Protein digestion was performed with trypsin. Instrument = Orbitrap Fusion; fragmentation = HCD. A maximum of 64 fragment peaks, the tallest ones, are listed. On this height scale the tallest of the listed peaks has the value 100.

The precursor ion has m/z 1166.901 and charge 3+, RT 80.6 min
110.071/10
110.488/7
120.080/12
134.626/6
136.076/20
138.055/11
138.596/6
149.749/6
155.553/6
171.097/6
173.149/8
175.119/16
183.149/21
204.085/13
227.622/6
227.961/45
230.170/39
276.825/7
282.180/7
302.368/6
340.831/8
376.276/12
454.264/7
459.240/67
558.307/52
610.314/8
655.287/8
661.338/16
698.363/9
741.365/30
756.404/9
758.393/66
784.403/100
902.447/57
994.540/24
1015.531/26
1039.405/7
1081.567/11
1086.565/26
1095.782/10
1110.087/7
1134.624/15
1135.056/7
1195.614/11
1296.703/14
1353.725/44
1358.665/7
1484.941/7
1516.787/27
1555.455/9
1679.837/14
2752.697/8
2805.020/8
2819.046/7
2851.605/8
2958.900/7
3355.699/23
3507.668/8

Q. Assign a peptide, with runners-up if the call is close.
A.
1) [TMT6plex]-GGDVPEPLSNYM[Oxidation]DAQYYGPIAIGSPPQNFR (confidence 99%)

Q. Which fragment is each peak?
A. F immonium 120.080, Y immonium 136.076, y1 175.119, intact tag 230.170, internal PIA 282.180, b3 459.240, b4 558.307, y5 661.338, y6-NH3 741.365, a6 756.404, y6 758.393, b6 784.403, y8 902.447, b8 994.540, y9 1015.531, b9 1081.567, y10 1086.565, b10 1195.614, y12 1296.703, y13 1353.725, b11 1358.665, y14 1516.787, y15 1679.837

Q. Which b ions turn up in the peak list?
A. b3, b4, b6, b8, b9, b10 and b11.